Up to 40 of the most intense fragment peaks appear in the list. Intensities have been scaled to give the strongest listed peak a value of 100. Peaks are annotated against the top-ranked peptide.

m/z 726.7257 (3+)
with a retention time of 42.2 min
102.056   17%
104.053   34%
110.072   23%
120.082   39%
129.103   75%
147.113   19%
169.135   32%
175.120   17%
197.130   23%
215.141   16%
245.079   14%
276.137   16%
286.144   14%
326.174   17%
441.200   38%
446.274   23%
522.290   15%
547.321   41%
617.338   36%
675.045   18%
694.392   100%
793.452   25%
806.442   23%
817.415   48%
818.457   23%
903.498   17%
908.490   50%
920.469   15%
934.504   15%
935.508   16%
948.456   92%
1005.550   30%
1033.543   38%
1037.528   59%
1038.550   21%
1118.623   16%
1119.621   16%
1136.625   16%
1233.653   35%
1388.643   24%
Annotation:
y1+ +K 147.113
y4+ +DLF 522.290
y7+ +GNI 806.442
y8+ +Q 934.504
y9+ +A 1005.550
y10+ +L 1118.623
b3+ +LGD 286.144
y1-H2O+ 129.103
Imm-E 102.056
Imm-F 120.082
y8+ M+1 935.508
y10+ M+1 1119.621
Best candidate: LGDEELFQKLAQGNIDLFK (90%)
Formula: C99H156N24O31; Theoretical neutral mass: 2177.1368 Da; Precursor mass error: +8.5 ppm; Share of listed intensity explained: 25%; Cleavages seen: 7 of 18; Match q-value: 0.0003; Taxon: Acididesulfobacillus acetoxydans; Observed mass: 2177.155 Da; Stretches of unproven order: L1-D3, E4-K9, G13-I15, D16-F18

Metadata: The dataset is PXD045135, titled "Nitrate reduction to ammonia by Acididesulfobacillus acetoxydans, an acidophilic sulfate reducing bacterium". Origin (species): Acididesulfobacillus acetoxydans. Experimental condition: strain: DSM 29876; material: cells; medium: anoxic basal medium with glycerol and yeast extract; time: mid-exponential phase; treatment: sulfate as electron acceptor (20 mM sulfate). Cleaved with trypsin. Spectra were recorded on Orbitrap Exploris 480 using HCD fragmentation.